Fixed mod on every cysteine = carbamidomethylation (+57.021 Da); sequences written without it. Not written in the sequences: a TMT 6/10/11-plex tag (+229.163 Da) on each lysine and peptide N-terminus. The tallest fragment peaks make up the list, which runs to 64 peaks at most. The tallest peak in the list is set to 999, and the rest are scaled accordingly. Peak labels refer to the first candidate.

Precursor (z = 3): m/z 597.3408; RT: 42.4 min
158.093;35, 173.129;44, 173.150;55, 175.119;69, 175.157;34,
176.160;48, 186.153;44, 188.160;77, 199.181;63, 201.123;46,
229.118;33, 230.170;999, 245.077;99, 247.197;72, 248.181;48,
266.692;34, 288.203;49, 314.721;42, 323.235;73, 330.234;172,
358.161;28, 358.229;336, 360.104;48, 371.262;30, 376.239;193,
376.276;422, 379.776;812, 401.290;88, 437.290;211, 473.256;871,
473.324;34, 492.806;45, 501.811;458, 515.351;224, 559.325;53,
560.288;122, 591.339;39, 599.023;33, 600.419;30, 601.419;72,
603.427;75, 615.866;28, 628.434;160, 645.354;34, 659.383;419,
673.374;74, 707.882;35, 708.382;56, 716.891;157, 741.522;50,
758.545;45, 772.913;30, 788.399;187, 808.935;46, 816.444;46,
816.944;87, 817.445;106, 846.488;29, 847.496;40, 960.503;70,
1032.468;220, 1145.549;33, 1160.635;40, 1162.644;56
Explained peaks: 376.276 [y1 +K], 266.692 [y2^2 +R], 323.235 [y3^2 +I], 758.545 [y4 +L], 379.776 [y4^2], 437.290 [y5^2 +D], 501.811 [y6^2 +E], 559.325 [y7^2 +D], 615.866 [y8^2 +L], 659.383 [y9^2 +S], 716.891 [y10^2 +N(deam)], 358.229 [b1 +Q], 473.256 [b2 +N(deam)], 560.288 [b3 +S], 673.374 [b4 +L], 788.399 [b5 +D], 1032.468 [b7 +ED], 1145.549 [b8 +L], 515.351 [y2-NH3], 628.434 [y3-NH3], 314.721 [y3-NH3^2], 741.522 [y4-NH3], 371.262 [y4-NH3^2], 492.806 [y6-H2O^2], 708.382 [y10-NH3^2], 330.234 [a1], 591.339 [precursor-H2O^3], 173.129 [int SL-CO], 201.123 [int SL], 229.118 [int LD], 245.077 [int DE], 358.161 [int LDE], 360.104 [int DED], 230.170 [tag ion]
Leading candidate: QN(deam)SLDEDLIRK (high, 99%)
Modifications: deamidation on N2
Elemental formula: C71[13C]8H134N18[15N]2O26
Calculated mass: 1788.9987 Da
Error: +1.0 ppm
Protein match: Ubiquitin-like modifier-activating enzyme 1 (Uba1, Q02053)
Location: 375-385
Precursor neutral mass: 1789.001 Da

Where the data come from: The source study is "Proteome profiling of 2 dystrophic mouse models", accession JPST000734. Sample: Mus musculus. Experimental condition: strain: C57BL/6 background; material: tibialis anterior muscle; health: mixed: healthy and Duchenne muscular dystrophy models; time: 16 weeks of age; multiplexed genotypes: wild type, mdx, mdx52 (3 mice each); fraction: IEF fraction 24. Protease for the digest: trypsin. The spectra come from Q Exactive, and fragmentation was by HCD.